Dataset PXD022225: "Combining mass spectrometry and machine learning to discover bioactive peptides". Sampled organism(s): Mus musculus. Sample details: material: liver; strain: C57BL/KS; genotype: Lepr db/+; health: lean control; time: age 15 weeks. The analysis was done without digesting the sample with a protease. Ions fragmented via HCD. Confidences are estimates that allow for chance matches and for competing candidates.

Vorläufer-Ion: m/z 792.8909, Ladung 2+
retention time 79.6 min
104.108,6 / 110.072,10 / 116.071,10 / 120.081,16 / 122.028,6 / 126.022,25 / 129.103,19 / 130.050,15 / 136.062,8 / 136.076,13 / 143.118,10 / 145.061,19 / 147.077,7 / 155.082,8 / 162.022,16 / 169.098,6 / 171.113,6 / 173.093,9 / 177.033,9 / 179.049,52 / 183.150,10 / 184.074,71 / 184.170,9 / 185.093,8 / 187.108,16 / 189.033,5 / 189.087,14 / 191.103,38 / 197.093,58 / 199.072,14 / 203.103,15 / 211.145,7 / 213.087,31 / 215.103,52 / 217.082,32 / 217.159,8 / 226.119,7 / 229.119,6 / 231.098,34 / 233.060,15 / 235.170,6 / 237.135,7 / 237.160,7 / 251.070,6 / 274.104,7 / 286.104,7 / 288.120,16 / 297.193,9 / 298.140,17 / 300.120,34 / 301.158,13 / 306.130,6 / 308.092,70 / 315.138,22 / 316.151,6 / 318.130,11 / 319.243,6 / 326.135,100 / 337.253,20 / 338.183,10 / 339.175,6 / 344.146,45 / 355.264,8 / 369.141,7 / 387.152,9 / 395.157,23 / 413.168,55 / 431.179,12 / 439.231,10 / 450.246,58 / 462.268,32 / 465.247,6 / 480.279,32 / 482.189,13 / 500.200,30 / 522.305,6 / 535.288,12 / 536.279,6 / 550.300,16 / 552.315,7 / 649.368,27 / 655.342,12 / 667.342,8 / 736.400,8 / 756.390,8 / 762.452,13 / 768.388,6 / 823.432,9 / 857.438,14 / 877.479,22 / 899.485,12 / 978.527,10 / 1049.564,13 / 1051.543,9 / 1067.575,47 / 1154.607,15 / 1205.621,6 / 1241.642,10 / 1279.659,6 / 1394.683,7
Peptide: [Acetyl]-ATESSPLTTHVLDTA, near certain
Formula: C67H109N17O27 | Calculated monoisotopic mass: 1583.7679 Da | Backbone bonds with an ion: 9 of 14 | Protein's organism: Mus musculus
What each peak is: 191.103 y2, 306.130 y3, 655.342 y6, 756.390 y7, 857.438 y8, 1067.575 y10, 1154.607 y11, 1241.642 y12, 215.103 b2, 344.146 b3, 431.179 b4, 1279.659 b12, 1394.683 b13, 173.093 y2-H2O, 288.120 y3-H2O, 1049.564 y10-H2O, 197.093 b2-H2O, 326.135 b3-H2O, 413.168 b4-H2O, 500.200 b5-H2O, 187.108 a2, 316.151 a3, 300.120 internal TES-H2O, 318.130 internal TES, 338.183 internal THV, 439.231 internal TTHV, 465.247 internal HVLD, 550.300 internal PLTTH, 649.368 internal PLTTHV, 110.072 imm(H)